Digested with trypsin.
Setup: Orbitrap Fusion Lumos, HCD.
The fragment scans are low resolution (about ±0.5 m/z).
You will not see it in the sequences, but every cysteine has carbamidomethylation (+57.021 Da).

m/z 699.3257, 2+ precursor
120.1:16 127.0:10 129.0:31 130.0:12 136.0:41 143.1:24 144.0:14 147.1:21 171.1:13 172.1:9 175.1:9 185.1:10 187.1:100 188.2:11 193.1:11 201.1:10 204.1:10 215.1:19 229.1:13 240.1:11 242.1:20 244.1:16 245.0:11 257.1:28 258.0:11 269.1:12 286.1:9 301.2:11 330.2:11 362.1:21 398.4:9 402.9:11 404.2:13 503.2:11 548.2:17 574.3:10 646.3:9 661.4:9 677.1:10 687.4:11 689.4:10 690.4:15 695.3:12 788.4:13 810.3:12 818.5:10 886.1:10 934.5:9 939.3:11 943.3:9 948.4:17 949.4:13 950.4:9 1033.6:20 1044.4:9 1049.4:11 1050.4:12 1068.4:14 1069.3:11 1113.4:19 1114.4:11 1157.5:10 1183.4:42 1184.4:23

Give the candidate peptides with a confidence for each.
TIDEEDFSVSAGK (confidence 99%)

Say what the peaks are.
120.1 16 imm(F)
127.0 10 unknown
129.0 31 y1-H2O
130.0 12 unknown
136.0 41 unknown
143.1 24 unknown
144.0 14 unknown
147.1 21 y1
171.1 13 unknown
172.1 9 unknown
175.1 9 unknown
185.1 10 unknown
187.1 100 a2
188.2 11 unknown
193.1 11 unknown
201.1 10 unknown
204.1 10 y2
215.1 19 b2
229.1 13 unknown
240.1 11 unknown
242.1 20 unknown
244.1 16 unknown
245.0 11 unknown
257.1 28 y3-H2O
258.0 11 unknown
269.1 12 unknown
286.1 9 unknown
301.2 11 unknown
330.2 11 b3
362.1 21 y4
398.4 9 unknown
402.9 11 unknown
404.2 13 unknown
503.2 11 unknown
548.2 17 y6
574.3 10 unknown
646.3 9 unknown
661.4 9 unknown
677.1 10 unknown
687.4 11 unknown
689.4 10 unknown
690.4 15 precursor-H2O²⁺
695.3 12 y7
788.4 13 unknown
810.3 12 y8
818.5 10 unknown
886.1 10 unknown
934.5 9 unknown
939.3 11 y9
943.3 9 unknown
948.4 17 unknown
949.4 13 unknown
950.4 9 unknown
1033.6 20 unknown
1044.4 9 unknown
1049.4 11 unknown
1050.4 12 unknown
1068.4 14 y10
1069.3 11 y10 M+1
1113.4 19 unknown
1114.4 11 unknown
1157.5 10 unknown
1183.4 42 y11
1184.4 23 y11 M+1